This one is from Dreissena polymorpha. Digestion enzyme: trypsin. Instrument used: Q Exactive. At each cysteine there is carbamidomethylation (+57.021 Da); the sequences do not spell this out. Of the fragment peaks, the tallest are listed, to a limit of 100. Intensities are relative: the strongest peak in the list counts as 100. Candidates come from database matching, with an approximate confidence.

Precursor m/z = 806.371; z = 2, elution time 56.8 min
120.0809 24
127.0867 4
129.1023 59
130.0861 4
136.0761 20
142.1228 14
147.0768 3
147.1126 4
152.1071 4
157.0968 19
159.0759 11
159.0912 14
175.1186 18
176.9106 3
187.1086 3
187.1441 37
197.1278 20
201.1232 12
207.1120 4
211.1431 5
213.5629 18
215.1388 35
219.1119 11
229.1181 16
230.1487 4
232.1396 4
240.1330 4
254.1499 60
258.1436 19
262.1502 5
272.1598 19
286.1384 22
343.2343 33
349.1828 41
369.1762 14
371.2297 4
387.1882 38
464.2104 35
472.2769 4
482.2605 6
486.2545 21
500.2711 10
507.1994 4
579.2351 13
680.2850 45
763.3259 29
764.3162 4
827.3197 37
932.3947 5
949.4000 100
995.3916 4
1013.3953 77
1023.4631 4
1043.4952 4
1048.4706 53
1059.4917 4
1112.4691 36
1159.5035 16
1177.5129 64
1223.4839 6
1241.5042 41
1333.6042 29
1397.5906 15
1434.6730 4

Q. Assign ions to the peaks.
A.
175.1186,y1+
262.1502,y2+
349.1828,y3+
464.2104,y4+
579.2351,y5+
680.2850,y6+
827.3197,y7+
1013.3953,y8+
507.1994,y8++
1112.4691,y9+
1241.5042,y10+
1397.5906,y12+
215.1388,b2+
272.1598,b3+
371.2297,b4+
500.2711,b5+
763.3259,y7-CH4SO+
949.4000,y8-CH4SO+
995.3916,y8-H2O+
1048.4706,y9-CH4SO+
1177.5129,y10-CH4SO+
1223.4839,y10-H2O+
1333.6042,y12-CH4SO+
197.1278,b2-H2O+
254.1499,b3-H2O+
482.2605,b5-H2O+
187.1441,a2+
343.2343,a4+
472.2769,a5+
129.1023,int(GV-CO)
157.0968,int(GV)
159.0759,int(TG)
201.1232,int(VE-CO)
229.1181,int(VE)
240.1330,int(TGV-H2O)
258.1436,int(TGV)
286.1384,int(GVE)
387.1882,int(TGVE)
159.0912,imm W

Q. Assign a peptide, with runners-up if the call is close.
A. ITGVEVWM[Oxidation]TDDSSR
Match confidence: near certain